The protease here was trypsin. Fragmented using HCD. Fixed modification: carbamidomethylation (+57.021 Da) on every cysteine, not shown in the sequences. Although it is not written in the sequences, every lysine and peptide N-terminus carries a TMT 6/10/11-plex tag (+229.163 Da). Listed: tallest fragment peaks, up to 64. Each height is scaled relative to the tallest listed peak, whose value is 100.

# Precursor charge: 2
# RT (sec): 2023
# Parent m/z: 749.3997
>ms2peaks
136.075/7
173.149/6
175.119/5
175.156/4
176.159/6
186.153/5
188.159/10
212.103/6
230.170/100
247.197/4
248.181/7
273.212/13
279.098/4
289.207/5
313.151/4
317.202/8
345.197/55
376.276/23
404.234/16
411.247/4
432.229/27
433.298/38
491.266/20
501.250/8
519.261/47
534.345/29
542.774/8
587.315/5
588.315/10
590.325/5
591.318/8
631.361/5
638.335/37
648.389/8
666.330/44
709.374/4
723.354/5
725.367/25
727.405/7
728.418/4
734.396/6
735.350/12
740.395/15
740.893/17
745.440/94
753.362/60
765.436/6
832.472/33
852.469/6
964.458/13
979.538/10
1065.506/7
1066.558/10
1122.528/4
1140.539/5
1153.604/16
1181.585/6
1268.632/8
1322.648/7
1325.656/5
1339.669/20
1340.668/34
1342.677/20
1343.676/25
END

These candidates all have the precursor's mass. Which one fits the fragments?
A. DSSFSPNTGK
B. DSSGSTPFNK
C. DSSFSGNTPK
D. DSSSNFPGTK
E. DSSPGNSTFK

Candidate A. The number of matched b and y ions is 16 for A, 8 for B, 12 for C, 10 for D and 8 for E.

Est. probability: 99%
Fragment matches: {"376.28": "y(1)", "433.30": "y(2)", "534.35": "y(3)", "648.39": "y(4)", "745.44": "y(5)", "832.47": "y(6)", "979.54": "y(7)", "1153.60": "y(9)", "345.20": "b(1)", "432.23": "b(2)", "519.26": "b(3)", "666.33": "b(4)", "753.36": "b(5)", "964.46": "b(7)", "1065.51": "b(8)", "1122.53": "b(9)", "631.36": "y(4)-NH3", "728.42": "y(5)-NH3", "501.25": "b(3)-H2O", "735.35": "b(5)-H2O", "317.20": "a(1)", "404.23": "a(2)", "491.27": "a(3)", "638.34": "a(4)", "725.37": "a(5)", "740.40": "prec-H2O^2", "740.89": "prec-NH3^2", "212.10": "int PN", "313.15": "int PNT", "230.17": "cleaved tag"}